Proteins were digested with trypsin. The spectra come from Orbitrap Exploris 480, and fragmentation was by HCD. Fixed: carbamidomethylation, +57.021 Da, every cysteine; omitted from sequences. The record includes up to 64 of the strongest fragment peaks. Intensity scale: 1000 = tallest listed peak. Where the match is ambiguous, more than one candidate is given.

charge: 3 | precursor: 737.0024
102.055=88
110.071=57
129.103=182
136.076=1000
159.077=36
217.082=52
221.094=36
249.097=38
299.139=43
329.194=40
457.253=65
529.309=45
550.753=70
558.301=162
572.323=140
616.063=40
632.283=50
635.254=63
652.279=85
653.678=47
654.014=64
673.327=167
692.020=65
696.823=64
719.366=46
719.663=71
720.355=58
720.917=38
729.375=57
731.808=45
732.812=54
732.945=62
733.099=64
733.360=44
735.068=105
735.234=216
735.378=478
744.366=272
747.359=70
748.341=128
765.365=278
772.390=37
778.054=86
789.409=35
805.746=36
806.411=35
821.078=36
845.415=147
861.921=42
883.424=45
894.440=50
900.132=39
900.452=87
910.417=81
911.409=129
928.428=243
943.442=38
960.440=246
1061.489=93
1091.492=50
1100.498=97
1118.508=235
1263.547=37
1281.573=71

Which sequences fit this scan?
QHGNTGGLYYGTDTADTGAGPR - 0.99

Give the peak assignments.
imm. Y (136.08) | b8 (765.37) | y8 (744.37) | y10 (960.44) | b9 (928.43) | y12 (1118.51) | y7 (673.33) | y6 (558.30) | y9 (845.42) | b9-NH3 (911.41) | b8-NH3 (748.34) | y12-H2O (1100.50) | y11 (1061.49) | b7 (652.28) | b9-H2O (910.42) | y13 (1281.57) | y12-H2O++ (550.75) | b8-H2O (747.36) | y5 (457.25) | b7-NH3 (635.25) | imm. H (110.07) | internal TD (217.08) | y13-H2O++ (632.28) | b10 (1091.49) | y3 (329.19) | b2-NH3 (249.10) | internal TG (159.08) | internal YG (221.09)

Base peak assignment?
At m/z 136.076 the ion is imm. Y, which denotes the immonium ion of tyrosine.